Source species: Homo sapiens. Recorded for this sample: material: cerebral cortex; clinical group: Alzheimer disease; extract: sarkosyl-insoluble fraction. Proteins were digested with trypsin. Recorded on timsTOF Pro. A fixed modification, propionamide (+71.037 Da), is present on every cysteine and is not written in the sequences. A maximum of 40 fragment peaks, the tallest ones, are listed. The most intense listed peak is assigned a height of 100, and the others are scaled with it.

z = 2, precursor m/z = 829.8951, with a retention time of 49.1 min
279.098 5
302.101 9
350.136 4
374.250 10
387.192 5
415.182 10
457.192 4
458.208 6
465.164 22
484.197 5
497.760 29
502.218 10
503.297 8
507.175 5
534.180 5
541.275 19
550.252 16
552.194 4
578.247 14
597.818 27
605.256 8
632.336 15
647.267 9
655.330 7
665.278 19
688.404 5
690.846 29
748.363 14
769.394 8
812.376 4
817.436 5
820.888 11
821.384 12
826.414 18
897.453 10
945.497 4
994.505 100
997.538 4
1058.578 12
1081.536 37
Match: YDADLSPAGHEEAKR
Match confidence: 0.99
Formula: C70H107N21O26; Error: +3.6 ppm; Bond coverage: 12 of 14; Observed mass: 1657.776 Da; Order not shown by the fragments: A13-R15
What each peak is:
279.098 5 b2
302.101 9 internal DAD
350.136 4 b3
374.250 10 y3
387.192 5 unassigned
415.182 10 internal DADL
457.192 4 unassigned
458.208 6 unassigned
465.164 22 b4
484.197 5 unassigned
497.760 29 y9++
502.218 10 unassigned
503.297 8 y4
507.175 5 unassigned
534.180 5 unassigned
541.275 19 y10++
550.252 16 a5
552.194 4 unassigned
578.247 14 b5
597.818 27 y11++
605.256 8 unassigned
632.336 15 y5
647.267 9 b6-H2O
655.330 7 y12++
665.278 19 b6
688.404 5 unassigned
690.846 29 y13++
748.363 14 y14++
769.394 8 y6
812.376 4 unassigned
817.436 5 unassigned
820.888 11 prec-H2O++
821.384 12 prec-NH3++
826.414 18 y7
897.453 10 y8
945.497 4 unassigned
994.505 100 y9
997.538 4 unassigned
1058.578 12 unassigned
1081.536 37 y10